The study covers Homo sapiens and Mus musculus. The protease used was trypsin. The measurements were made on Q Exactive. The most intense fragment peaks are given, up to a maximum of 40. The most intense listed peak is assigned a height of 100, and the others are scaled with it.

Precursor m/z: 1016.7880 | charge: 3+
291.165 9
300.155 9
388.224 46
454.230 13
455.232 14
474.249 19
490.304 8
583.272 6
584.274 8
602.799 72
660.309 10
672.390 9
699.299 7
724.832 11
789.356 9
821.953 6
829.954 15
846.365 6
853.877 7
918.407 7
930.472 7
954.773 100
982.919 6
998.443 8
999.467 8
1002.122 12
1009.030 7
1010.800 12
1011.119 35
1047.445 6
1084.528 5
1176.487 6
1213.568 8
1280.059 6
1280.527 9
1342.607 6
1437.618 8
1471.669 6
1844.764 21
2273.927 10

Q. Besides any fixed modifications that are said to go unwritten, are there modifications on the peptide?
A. Nope.

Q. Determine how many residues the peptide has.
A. The peptide has 25 residues.

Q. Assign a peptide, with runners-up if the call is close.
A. ADLLQREEEEEEEEDQEGDRETTIR [0.99]

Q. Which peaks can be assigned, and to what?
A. b3 at 300.155 | y6^2 at 388.224 | y8^2 at 474.249 | y4 at 490.304 | y10^2 at 602.799 | y11^2 at 660.309 | y12^2 at 724.832 | y13^2 at 789.356 | y14^2 at 853.877 | y15^2 at 918.407 | y8-NH3 at 930.472 | y23^3 at 954.773 | y16^2 at 982.919 | prec-H2O^3 at 1010.800 | prec-NH3^3 at 1011.119 | y17^2 at 1047.445 | b9 at 1084.528 | y19^2 at 1176.487 | b10 at 1213.568 | b11 at 1342.607 | b24^2 at 1437.618 | b12 at 1471.669 | b15 at 1844.764 | b19 at 2273.927